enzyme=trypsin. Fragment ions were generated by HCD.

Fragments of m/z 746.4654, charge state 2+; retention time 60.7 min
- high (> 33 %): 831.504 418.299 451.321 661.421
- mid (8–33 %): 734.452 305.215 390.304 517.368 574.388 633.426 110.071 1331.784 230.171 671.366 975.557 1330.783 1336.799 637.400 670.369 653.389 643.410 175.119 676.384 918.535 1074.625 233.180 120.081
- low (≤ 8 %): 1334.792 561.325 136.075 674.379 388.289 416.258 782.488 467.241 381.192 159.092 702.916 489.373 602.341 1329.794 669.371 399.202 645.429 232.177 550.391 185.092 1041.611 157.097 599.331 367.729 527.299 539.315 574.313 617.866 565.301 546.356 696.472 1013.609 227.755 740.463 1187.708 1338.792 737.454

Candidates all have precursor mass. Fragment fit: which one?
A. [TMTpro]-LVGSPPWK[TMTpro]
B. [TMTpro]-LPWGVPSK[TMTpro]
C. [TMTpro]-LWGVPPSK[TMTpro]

Answer: A

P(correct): 0.99
What each peak is: 451.32 = y1; 637.40 = y2; 734.45 = y3; 831.50 = y4; 416.26 = y4 2+; 918.54 = y5; 975.56 = y6; 1074.63 = y7; 418.30 = b1; 517.37 = b2; 574.39 = b3; 661.42 = b4; 1041.61 = b7; 643.41 = b4-H2O; 740.46 = b5-H2O; 390.30 = a1; 489.37 = a2; 633.43 = a4; 1013.61 = a7; 737.45 = precursor-H2O 2+; 157.10 = int. VG; 185.09 = int. SP; 381.19 = int. PPW; 159.09 = immonium W; 305.22 = intact tag